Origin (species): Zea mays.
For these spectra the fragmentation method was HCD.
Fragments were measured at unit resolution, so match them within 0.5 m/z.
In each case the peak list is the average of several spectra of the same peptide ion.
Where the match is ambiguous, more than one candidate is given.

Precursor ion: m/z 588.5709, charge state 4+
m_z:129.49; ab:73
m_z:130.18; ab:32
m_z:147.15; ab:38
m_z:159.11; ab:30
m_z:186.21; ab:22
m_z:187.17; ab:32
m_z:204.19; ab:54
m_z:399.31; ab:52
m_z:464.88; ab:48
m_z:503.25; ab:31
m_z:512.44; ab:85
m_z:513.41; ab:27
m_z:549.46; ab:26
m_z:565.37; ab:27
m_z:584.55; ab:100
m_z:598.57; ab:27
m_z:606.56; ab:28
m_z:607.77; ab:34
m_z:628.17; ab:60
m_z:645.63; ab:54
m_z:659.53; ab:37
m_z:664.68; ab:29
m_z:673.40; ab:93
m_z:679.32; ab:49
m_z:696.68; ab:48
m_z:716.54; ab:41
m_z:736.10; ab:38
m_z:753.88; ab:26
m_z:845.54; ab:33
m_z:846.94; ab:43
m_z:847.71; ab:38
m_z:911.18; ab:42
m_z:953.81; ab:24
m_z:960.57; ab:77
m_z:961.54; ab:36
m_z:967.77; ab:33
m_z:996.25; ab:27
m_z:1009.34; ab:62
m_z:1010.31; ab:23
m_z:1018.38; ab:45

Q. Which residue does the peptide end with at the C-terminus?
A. Lysine, i.e. K.

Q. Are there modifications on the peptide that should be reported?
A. No modification to report.

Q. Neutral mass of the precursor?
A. 2350.254 Da = 4 × (m/z − 1.00728).

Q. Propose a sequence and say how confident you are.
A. RLELFGEDHNIRPGWLTLGK (0.99)

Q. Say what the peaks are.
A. b4 at 512.44 | b8 at 960.57 | y11++ at 628.17 | y2 at 204.19 | b16+++ at 645.63 | b3 at 399.31 | b17+++ at 679.32 | y12++ at 696.68 | y12+++ at 464.88 | b17++ at 1018.38 | y15++ at 846.94 | b15++ at 911.18 | b6 at 716.54 | y1 at 147.15 | b19+++ at 736.10 | b5 at 659.53 | b8 isotope at 961.54 | b15+++ at 607.77 | b7 at 845.54 | b16++ at 967.77 | y13+++ at 503.25 | imm. W at 159.11 | b10++ at 606.56 | y15+++ at 565.37 | b9++ at 549.46 | y13++ at 753.88 | y2-H2O at 186.21

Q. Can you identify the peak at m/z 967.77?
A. The ion observed at m/z 967.77 is b16++. It represents the first 16 residues (RLELFGEDHNIRPGWL), charge 2+.

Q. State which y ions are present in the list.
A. y1, y2, y11, y12, y13 and y15.

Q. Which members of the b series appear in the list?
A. b3, b4, b5, b6, b7, b8, b9, b10, b15, b16, b17 and b19.